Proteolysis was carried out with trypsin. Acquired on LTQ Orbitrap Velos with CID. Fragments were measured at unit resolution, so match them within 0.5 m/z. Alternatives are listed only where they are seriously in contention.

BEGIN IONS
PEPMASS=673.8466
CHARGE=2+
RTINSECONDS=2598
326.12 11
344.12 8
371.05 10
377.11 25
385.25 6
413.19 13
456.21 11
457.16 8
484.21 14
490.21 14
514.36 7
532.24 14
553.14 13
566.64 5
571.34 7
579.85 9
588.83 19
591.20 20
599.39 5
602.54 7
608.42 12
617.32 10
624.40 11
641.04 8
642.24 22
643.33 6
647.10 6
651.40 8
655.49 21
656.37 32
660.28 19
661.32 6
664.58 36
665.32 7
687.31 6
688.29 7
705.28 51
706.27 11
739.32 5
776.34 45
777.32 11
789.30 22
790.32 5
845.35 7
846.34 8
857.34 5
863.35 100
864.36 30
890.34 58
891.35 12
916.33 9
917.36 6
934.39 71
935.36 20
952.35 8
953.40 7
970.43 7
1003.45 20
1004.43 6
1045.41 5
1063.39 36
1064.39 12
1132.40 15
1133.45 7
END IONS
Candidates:
* LGIEASANTLSDR	0.99
PTMs: none | Calculated monoisotopic mass: 1345.6838 Da | Share of listed intensity explained: 66% | Cleavages seen: 10 of 12 | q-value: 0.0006 | Measured neutral mass: 1345.679 Da
Peak identities: 377.11 y3 | 385.25 a4 | 413.19 b4 | 456.21 a5 | 484.21 b5 | 490.21 y4 | 532.24 y10++ | 571.34 b6 | 579.85 y11-H2O++ | 588.83 y11++ | 591.20 y5 | 608.42 y12-H2O++ | 617.32 y12++ | 642.24 b7 | 643.33 b7 M+1 | 664.58 p-H2O++ | 687.31 y6-H2O | 688.29 y6-NH3 | 705.28 y6 | 706.27 y6 M+1 | 739.32 b8-NH3 | 776.34 y7 | 777.32 y7 M+1 | 845.35 y8-H2O | 846.34 y8-NH3 | 857.34 b9 | 863.35 y8 | 864.36 y8 M+1 | 934.39 y9 | 935.36 y9 M+1 | 952.35 b10-H2O | 970.43 b10 | 1045.41 y10-H2O | 1063.39 y10 | 1064.39 y10 M+1